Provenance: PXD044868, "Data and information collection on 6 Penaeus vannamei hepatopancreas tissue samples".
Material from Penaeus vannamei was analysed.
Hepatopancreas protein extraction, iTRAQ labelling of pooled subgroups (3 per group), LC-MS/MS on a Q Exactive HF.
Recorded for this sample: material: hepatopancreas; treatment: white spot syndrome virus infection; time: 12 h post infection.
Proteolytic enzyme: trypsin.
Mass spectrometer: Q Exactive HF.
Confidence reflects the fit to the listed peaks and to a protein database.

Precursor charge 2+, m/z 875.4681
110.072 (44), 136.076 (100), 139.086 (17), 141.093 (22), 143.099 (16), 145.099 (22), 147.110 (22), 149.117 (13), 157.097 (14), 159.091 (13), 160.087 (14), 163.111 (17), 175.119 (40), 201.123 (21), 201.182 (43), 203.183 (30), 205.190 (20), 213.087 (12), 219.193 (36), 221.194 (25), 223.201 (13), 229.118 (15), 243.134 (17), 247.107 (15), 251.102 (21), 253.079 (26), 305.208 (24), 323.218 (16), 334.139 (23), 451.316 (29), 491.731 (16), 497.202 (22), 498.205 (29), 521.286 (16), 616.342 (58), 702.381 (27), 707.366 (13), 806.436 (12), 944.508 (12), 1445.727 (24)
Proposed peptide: [iTRAQ8plex]-SEWVIEPESTLR
Conf.: probable, 90%
Next best: none close
Formula: C71[13C]7H124N19[15N]O25; Precursor error: -2.0 ppm; Share of listed intensity explained: 14%; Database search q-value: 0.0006; Protein: Uncharacterized protein (C7M84_007716, A0A3R7QPE6); Taxon: Penaeus vannamei; Measured neutral mass: 1748.922 Da; Order not fixed by the main ion series: S1-E2, I5-E6, P7-L11
Peak assignments:
110.072 44 none
136.076 100 none
139.086 17 none
141.093 22 none
143.099 16 none
145.099 22 none
147.110 22 none
149.117 13 none
157.097 14 none
159.091 13 W immonium
160.087 14 none
163.111 17 none
175.119 40 y1
201.123 21 none
201.182 43 none
203.183 30 none
205.190 20 none
213.087 12 none
219.193 36 none
221.194 25 none
223.201 13 none
229.118 15 none
243.134 17 none
247.107 15 none
251.102 21 none
253.079 26 none
305.208 24 none
323.218 16 none
334.139 23 none
451.316 29 none
491.731 16 none
497.202 22 none
498.205 29 none
521.286 16 b2
616.342 58 none
702.381 27 y6
707.366 13 b3
806.436 12 b4
944.508 12 y8
1445.727 24 none